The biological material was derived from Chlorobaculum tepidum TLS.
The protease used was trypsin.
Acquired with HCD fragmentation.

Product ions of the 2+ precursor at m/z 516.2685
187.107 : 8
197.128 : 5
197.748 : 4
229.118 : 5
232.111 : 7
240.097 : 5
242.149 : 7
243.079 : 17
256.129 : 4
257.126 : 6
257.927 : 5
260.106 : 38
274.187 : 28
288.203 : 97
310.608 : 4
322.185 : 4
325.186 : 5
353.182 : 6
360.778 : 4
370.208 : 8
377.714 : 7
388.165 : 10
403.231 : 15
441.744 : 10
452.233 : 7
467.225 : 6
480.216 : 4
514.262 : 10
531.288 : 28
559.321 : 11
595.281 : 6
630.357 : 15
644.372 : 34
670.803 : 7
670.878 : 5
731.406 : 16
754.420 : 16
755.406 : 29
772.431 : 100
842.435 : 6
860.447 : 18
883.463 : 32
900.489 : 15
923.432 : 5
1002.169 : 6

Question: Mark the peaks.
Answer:
229.12	int(DL)
232.11	a2
242.15	int(QL)
243.08	b2-NH3
257.13	int(QQ)
260.11	b2
288.20	y2
370.21	int(QQL)
377.71	y6-H2O++
388.17	b3
403.23	y3
441.74	y7-H2O++
514.26	y4-NH3
531.29	y4
644.37	y5
754.42	y6-H2O
755.41	y6-NH3
772.43	y6
883.46	y7-NH3
900.49	y7

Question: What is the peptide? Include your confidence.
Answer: MQQLQDLR (99%)

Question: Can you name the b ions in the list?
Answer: b2 and b3.